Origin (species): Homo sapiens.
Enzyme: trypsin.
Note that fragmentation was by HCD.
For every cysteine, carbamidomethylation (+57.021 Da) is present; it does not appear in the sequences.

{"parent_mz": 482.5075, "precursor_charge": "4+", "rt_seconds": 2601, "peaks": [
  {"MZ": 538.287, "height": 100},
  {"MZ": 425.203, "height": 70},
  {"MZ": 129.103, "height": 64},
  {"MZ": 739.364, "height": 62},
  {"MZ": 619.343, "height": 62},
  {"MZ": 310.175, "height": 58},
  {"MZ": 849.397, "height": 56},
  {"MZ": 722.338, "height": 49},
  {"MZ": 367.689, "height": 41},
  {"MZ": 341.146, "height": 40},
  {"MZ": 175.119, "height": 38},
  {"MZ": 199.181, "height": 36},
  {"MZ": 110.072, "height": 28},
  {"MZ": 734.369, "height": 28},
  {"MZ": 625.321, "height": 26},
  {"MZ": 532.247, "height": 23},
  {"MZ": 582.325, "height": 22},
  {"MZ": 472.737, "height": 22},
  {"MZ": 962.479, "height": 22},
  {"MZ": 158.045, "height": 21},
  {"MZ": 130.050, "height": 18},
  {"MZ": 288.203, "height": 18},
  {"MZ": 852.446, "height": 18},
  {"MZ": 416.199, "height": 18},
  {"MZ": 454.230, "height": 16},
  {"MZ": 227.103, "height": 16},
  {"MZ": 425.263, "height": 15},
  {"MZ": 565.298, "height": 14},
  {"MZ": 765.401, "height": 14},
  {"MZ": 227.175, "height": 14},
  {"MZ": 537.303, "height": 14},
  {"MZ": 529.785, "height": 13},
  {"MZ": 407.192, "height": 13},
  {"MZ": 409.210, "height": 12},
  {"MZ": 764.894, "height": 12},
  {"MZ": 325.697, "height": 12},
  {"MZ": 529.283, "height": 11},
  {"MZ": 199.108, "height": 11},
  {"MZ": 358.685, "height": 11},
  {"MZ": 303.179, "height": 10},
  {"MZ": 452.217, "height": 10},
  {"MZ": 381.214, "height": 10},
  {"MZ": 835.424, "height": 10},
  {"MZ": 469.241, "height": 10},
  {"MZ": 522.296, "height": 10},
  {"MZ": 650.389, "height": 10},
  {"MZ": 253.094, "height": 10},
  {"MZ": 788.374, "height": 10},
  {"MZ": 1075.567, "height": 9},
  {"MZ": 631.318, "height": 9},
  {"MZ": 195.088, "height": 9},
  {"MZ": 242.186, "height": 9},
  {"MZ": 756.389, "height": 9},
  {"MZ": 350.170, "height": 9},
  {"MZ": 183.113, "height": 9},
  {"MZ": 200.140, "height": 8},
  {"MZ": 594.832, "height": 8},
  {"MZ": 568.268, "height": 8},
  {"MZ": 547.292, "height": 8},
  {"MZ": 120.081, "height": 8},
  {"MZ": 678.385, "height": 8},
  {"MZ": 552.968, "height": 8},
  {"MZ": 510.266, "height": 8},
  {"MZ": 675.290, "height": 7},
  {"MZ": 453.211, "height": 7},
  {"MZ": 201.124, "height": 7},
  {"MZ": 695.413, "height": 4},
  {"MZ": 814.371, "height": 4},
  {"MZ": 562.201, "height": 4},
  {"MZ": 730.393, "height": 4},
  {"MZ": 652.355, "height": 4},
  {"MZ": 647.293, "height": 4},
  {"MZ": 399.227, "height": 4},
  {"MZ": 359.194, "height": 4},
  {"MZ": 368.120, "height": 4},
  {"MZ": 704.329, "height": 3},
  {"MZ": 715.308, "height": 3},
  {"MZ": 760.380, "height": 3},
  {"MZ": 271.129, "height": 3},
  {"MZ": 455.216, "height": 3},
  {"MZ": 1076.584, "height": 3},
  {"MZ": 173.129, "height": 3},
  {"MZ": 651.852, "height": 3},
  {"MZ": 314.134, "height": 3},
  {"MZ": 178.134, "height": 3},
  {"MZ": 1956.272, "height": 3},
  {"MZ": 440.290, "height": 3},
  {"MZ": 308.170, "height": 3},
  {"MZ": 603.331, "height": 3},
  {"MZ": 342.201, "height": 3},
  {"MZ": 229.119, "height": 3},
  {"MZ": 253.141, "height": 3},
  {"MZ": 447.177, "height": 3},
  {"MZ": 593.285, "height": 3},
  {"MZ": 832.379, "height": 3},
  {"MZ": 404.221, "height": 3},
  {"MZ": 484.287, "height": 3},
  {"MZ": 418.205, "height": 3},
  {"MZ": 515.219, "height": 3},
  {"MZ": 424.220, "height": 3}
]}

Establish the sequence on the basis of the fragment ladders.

A neutral mass of 1926.001 Da follows from the precursor at m/z 482.5075 with charge 4+.

y ladder, read from the C-terminal end, beginning with water plus a proton (19.018):
y1 175.119: +156.101 = R
y2 288.203: +113.084 = L/I
y3 425.263: +137.060 = H
y5 619.343: +194.080 = a gap (could be G + H, in either order)
y6 734.369: +115.026 = D
y7 849.397: +115.028 = D
y8 962.479: +113.082 = L/I
y9 1075.567: +113.088 = L/I
Gap from the last y ion to MH+: 851.44 = an unassigned stretch

b-ion series, N-terminus onward, starting at 1.007 (a proton):
b1 158.045: +157.038 = D with the terminal +42.01
b2 271.129: +113.084 = L/I
b3 399.227: +128.098 = K
b5 625.321: +226.094 = a gap (could be E + P, in either order)
b6 739.364: +114.043 = N
b7 852.446: +113.082 = L/I

Sequence with mass gaps: [Acetyl]-DLK[226.094]NLLLDD[194.080]HLR. Each L may be isoleucine.

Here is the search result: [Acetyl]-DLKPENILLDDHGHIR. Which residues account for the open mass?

226.094 Da is PE, whose residues add up to 226.095.
194.080 Da is HG, whose residues add up to 194.080.
Total: 1925.996 Da calculated, 1926.001 Da from the precursor.

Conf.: 99%
Annotated peaks:
- 110.072: imm. H
- 130.050: a1
- 158.045: b1
- 175.119: y1
- 195.088: internal-HG
- 199.108: internal-PE-CO
- 199.181: internal-IL-CO
- 201.124: internal-LD-CO
- 227.103: internal-PE
- 227.175: internal-IL
- 229.119: internal-LD
- 242.186: internal-LK
- 253.094: internal-DH
- 271.129: b2
- 288.203: y2
- 308.170: internal-GHI
- 310.175: y5++
- 341.146: internal-PEN
- 342.201: internal-LLD
- 358.685: y6-H2O++
- 359.194: y9+++
- 367.689: y6++
- 368.120: internal-DDH
- 381.214: b3-H2O
- 399.227: b3
- 416.199: y7-H2O++
- 425.203: y7++
- 425.263: y3
- 447.177: internal-DHGH
- 454.230: internal-PENI
- 469.241: internal-KPEN
- 472.737: y8-H2O++
- 510.266: y13+++
- 529.283: y9-H2O++
- 529.785: y9-H2O++ M+1
- 538.287: y9++
- 552.968: y14+++
- 594.832: y10++
- 619.343: y5
- 625.321: b5
- 651.852: y11++
- 652.355: y11++ M+1
- 722.338: b6-NH3
- 734.369: y6
- 739.364: b6
- 756.389: y13-NH3++
- 764.894: y13++
- 765.401: y13++ M+1
- 835.424: b7-NH3
- 849.397: y7
- 852.446: b7
- 962.479: y8
- 1075.567: y9